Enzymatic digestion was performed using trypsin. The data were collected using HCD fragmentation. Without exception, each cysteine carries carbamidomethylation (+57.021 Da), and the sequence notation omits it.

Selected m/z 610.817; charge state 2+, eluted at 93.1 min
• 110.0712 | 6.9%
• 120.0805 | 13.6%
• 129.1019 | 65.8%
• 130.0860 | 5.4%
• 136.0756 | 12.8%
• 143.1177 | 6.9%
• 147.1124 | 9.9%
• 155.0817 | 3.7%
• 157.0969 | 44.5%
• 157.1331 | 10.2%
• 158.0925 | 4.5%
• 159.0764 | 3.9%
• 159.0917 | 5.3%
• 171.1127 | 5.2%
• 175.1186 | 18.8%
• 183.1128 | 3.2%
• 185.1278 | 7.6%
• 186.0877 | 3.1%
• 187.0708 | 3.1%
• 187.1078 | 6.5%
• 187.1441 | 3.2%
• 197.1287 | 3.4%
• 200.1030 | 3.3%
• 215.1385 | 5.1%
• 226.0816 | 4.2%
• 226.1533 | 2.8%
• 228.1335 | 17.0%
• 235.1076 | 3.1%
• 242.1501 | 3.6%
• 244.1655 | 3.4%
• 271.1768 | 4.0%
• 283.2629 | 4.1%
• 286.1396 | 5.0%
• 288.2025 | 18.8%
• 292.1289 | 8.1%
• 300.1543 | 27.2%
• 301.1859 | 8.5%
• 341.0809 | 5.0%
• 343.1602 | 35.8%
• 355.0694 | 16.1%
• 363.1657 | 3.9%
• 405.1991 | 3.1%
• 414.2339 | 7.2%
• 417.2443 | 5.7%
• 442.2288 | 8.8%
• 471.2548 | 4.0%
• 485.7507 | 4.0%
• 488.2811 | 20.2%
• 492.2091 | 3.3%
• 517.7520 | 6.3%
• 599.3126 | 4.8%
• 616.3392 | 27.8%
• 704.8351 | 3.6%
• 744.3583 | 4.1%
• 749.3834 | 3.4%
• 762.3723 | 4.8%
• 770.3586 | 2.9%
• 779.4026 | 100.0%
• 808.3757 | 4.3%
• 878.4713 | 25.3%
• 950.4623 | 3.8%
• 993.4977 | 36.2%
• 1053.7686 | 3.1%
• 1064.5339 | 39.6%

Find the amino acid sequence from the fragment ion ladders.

The precursor sits at m/z 610.817 with charge 2+, so the neutral mass is 1219.619 Da.

For the y series, read from the C-terminus and start from water plus a proton (19.018):
y1 175.1186: +156.1008 = R
y2 288.2025: +113.0839 = L/I
y3 417.2443: +129.0418 = E
y4 488.2811: +71.0368 = A
y5 616.3392: +128.0581 = Q
y6 779.4026: +163.0634 = Y
y7 878.4713: +99.0687 = V
y8 993.4977: +115.0264 = D
y9 1064.5339: +71.0362 = A
End of the y ladder to MH+: 156.09 = possibly R, or G + V

The b ladder begins at 1.007 (a proton) and is read from the N-terminus:
b ion 157.0969: +156.0896 = possibly R, or G + V
b ion 228.1335: +71.0366 = A
b ion 343.1602: +115.0267 = D
b ion 442.2288: +99.0686 = V

From these steps alone: [156.0896 Da]ADVYQAELR. L stands for leucine or isoleucine, which have the same mass.

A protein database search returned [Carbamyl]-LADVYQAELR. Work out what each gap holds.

- [Carbamyl]-L: calculated 156.090, observed 156.0896
The whole peptide comes to 1219.620 Da, against 1219.619 measured.

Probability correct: 99%
Labelled peaks: a(1) at 129.1019; immonium Y at 136.0756; b(1) at 157.0969; y(1)-NH3 at 158.0925; internal-AD-CO at 159.0764; y(1) at 175.1186; internal-AD at 187.0708; internal-QA at 200.1030; b(2) at 228.1335; y(2)-NH3 at 271.1768; internal-ADV at 286.1396; y(2) at 288.2025; internal-YQ at 292.1289; b(3) at 343.1602; internal-YQA at 363.1657; a(4) at 414.2339; y(3) at 417.2443; b(4) at 442.2288; y(4)-NH3 at 471.2548; y(4) at 488.2811; internal-YQAE at 492.2091; y(5)-NH3 at 599.3126; y(5) at 616.3392; y(6)-NH3 at 762.3723; y(6) at 779.4026; y(7) at 878.4713; y(8) at 993.4977; y(9) at 1064.5339